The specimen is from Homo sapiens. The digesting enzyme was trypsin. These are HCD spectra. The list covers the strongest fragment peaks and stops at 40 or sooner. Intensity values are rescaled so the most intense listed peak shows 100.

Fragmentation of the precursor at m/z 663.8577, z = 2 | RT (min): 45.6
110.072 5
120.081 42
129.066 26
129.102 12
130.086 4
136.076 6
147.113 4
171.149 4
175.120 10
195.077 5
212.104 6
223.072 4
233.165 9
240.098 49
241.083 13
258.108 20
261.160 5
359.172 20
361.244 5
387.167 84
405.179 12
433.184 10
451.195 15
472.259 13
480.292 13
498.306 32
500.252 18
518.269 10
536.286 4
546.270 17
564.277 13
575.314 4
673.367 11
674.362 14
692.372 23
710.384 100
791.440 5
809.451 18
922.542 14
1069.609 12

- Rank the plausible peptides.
  EQFLVPDHTIK - near certain, 99%

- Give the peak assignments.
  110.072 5 immonium H
120.081 42 immonium F
129.066 26 ?
129.102 12 y(1)-H2O
130.086 4 y(1)-NH3
136.076 6 ?
147.113 4 y(1)
171.149 4 ?
175.120 10 ?
195.077 5 ?
212.104 6 ?
223.072 4 ?
233.165 9 int FL-CO
240.098 49 b(2)-H2O
241.083 13 b(2)-NH3
258.108 20 b(2)
261.160 5 int FL
359.172 20 ?
361.244 5 y(3)
387.167 84 b(3)-H2O
405.179 12 b(3)
433.184 10 ?
451.195 15 int PDHT
472.259 13 ?
480.292 13 y(4)-H2O
498.306 32 y(4)
500.252 18 b(4)-H2O
518.269 10 b(4)
536.286 4 ?
546.270 17 ?
564.277 13 int PDHTI
575.314 4 ?
673.367 11 ?
674.362 14 ?
692.372 23 y(6)-H2O
710.384 100 y(6)
791.440 5 y(7)-H2O
809.451 18 y(7)
922.542 14 y(8)
1069.609 12 y(9)

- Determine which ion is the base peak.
  m/z 710.384 is labelled y(6), which refers to the last 6 residues (PDHTIK), charge 1+.

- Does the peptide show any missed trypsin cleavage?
  Zero.